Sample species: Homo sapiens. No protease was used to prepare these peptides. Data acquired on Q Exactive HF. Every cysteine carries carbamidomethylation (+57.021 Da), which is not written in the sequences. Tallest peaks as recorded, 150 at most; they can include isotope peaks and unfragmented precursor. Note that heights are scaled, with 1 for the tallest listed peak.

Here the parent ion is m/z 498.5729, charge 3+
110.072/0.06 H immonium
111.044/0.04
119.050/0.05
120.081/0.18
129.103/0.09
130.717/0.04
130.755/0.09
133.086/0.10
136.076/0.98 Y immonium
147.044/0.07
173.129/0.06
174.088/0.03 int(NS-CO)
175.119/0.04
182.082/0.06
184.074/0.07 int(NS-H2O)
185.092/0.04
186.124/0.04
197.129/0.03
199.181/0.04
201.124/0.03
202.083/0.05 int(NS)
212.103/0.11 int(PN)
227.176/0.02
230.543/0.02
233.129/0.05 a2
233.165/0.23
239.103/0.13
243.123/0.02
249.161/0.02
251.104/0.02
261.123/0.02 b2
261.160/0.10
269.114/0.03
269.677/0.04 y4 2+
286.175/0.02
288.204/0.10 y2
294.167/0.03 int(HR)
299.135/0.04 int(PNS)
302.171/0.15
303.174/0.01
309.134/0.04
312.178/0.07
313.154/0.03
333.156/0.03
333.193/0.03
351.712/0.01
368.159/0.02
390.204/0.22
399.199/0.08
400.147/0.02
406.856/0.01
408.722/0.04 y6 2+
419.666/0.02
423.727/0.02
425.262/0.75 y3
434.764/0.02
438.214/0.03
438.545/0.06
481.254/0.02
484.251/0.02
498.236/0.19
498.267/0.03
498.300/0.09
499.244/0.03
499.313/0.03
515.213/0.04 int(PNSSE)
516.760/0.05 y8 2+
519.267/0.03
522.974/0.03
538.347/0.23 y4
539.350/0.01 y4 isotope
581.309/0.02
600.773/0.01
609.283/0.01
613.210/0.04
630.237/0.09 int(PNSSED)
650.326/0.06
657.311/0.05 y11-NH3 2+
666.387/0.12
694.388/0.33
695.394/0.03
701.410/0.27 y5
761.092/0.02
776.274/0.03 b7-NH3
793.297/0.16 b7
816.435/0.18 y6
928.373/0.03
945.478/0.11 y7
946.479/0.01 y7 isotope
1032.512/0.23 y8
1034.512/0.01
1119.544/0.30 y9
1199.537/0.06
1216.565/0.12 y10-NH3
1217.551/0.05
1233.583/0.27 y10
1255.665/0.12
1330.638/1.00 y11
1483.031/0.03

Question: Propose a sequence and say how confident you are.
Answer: YPNSSEDYIHRI
Confidence in the match: firm, 99%
Close rivals: none close

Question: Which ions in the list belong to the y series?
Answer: y2, y3, y4, y5, y6, y7, y8, y9, y10 and y11.

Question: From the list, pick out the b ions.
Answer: b2 and b7.